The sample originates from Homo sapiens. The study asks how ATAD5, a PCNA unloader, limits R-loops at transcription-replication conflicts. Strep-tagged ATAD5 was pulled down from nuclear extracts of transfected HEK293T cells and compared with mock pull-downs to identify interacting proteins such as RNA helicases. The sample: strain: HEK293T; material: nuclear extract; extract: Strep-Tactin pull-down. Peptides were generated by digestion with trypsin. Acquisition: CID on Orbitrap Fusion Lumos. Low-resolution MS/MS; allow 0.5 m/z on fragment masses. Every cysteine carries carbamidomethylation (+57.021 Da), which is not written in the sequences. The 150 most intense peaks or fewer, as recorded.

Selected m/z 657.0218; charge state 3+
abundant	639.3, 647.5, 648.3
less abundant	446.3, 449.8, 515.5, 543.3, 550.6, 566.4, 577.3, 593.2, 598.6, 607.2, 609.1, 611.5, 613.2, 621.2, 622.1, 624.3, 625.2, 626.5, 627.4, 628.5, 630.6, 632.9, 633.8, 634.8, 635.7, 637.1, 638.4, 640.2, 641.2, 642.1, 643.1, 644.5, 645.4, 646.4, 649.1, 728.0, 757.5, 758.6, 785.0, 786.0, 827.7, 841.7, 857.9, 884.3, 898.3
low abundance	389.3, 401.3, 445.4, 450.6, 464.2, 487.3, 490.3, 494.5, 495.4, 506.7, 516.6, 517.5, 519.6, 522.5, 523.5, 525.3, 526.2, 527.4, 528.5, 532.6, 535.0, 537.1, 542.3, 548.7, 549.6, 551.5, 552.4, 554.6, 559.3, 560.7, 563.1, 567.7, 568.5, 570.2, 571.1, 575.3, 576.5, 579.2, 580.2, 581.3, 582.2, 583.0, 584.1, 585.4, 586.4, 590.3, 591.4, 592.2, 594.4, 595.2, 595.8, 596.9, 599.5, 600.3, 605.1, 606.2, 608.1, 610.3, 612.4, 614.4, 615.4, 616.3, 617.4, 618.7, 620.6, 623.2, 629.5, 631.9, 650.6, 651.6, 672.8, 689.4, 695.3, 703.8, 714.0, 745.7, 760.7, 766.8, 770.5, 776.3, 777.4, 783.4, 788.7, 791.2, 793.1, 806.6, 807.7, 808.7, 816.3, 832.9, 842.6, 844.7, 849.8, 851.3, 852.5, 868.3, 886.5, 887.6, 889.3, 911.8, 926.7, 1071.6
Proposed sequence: VRQLER(+0.98)DNAELENLIR (confidence 35%) / VRQ(+0.98)LERDNAELENLIR (confidence 35%) / VRQLERDN(+0.98)AELENLIR (confidence 25%)
Observed mass: 1968.044 Da
Ions assigned (top candidate): 607.2 b10^2 | 898.3 b15^2 or b7 | 841.7 b14^2 | 644.5 y5 | 757.5 y6 | 515.5 y4 | 728.0 b12^2 or y12-H2O^2 | 626.5 b5 or y5-H2O | 449.8 b7^2 | 1071.6 y9 | 401.3 y3 | 886.5 y7 | 783.4 b6